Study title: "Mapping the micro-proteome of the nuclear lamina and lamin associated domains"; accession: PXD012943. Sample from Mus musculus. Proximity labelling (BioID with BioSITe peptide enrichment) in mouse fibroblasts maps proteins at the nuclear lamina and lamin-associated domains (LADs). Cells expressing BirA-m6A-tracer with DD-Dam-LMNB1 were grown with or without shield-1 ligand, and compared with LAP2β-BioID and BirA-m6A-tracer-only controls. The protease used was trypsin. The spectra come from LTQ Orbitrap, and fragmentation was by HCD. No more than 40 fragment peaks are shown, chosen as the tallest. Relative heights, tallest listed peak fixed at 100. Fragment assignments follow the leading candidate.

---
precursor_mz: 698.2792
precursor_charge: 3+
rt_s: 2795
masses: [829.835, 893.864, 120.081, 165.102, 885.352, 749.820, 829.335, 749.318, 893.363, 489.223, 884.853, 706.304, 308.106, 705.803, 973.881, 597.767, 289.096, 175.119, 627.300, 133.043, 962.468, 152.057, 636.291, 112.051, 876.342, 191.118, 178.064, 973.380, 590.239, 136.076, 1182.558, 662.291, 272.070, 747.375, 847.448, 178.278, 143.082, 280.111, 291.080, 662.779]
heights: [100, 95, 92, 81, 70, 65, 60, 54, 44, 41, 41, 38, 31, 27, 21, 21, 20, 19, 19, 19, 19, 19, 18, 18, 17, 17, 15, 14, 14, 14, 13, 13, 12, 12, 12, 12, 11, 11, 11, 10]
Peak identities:
mz,ion
175.119,y1
489.223,y4
636.291,y5
597.767,y9(2+)
662.291,y10(2+)
705.803,y11(2+)
749.318,y12(2+)
829.335,y13(2+)
893.363,y14(2+)
973.380,y15(2+)
308.106,b2
884.853,y14-NH3(2+)
280.111,a2
120.081,immonium F
133.043,immonium C(cam)
706.304,y11(2+) isotope
749.820,y12(2+) isotope
829.835,y13(2+) isotope
885.352,y14-NH3(2+) isotope
973.881,y15(2+) isotope
Proposed peptide: FC(cam)QC(cam)SSEC(cam)QNRFPGC(cam)R
How sure: very high
PTMs: carbamidomethylation on C2, carbamidomethylation on C4, carbamidomethylation on C8 and carbamidomethylation on C15
Molecular formula: C82H125N29O28S4
Calculated monoisotopic mass: 2091.8132 Da
Mass error: +1.2 ppm
Bonds covered: 10 of 15